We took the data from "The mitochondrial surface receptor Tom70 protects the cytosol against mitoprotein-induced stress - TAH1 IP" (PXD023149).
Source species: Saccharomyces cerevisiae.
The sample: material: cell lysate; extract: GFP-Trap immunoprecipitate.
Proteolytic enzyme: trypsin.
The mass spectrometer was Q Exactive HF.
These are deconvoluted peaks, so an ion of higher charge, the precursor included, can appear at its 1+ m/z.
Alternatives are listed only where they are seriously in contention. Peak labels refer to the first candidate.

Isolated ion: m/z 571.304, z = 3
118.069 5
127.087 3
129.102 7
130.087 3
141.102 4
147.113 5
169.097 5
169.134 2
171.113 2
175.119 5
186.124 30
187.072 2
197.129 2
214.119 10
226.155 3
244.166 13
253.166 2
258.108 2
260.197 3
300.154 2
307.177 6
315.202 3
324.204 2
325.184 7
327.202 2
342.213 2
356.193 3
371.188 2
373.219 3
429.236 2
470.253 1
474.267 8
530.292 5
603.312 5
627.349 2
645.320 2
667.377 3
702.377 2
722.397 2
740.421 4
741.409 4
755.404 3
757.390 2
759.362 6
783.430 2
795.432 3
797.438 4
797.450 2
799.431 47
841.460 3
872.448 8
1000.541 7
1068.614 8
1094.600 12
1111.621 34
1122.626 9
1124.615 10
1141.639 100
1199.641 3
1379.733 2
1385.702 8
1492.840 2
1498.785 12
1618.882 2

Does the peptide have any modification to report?
No modification to report.

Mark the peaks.
- 147.11: y1
- 244.17: y2
- 315.20: y3
- 530.29: y5
- 645.32: y6
- 759.36: y7
- 872.45: y8
- 1000.54: y9
- 1199.64: y11
- 1385.70: y13
- 1498.79: y14
- 799.43: y15(2+)
- 214.12: b2
- 327.20: b3
- 129.10: y1-H2O
- 130.09: y1-NH3
- 226.16: y2-H2O
- 186.12: a2
- 258.11: internal GEA
- 300.15: internal LGE
- 371.19: internal LGEA

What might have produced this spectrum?
  NVLGEAQKLNDSQAPK (0.99)

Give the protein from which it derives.
Immunoglobulin G-binding protein A (spa, P38507, Staphylococcus aureus), residues 77 to 92.

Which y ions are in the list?
y1, y2, y3, y5, y6, y7, y8, y9, y11, y13, y14 and y15.

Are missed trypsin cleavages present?
1 missed, following K8.

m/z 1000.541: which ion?
The identity of the m/z 1000.541 peak is y9: the last 9 residues (KLNDSQAPK), charge 1+.